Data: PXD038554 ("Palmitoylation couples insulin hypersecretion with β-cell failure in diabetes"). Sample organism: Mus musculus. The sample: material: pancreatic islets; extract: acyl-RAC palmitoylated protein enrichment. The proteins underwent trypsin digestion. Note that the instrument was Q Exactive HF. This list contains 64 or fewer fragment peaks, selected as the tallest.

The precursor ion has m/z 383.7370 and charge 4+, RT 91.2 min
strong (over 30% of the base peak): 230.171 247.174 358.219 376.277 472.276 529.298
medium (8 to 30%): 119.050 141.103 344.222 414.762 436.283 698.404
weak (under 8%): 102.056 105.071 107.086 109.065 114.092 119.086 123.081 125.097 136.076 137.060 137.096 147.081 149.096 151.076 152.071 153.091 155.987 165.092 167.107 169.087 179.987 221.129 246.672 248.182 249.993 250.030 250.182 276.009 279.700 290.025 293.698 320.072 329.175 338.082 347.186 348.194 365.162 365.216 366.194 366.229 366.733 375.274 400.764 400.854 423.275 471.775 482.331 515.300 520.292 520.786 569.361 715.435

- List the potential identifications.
  [+229.1629]-LRSEIDNVK[+229.1629], 99%

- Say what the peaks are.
  102.056 imm E, 230.171 tag ion, 250.182 b_2^2, 293.698 b_3^2, 358.219 b_4^2, 376.277 y_1, 414.762 b_5^2, 472.276 b_6^2, 482.331 b_2-NH3, 520.292 b_7-H2O^2, 520.786 b_7-NH3^2, 529.298 b_7^2, 569.361 b_3-NH3, 698.404 b_4-NH3, 715.435 b_4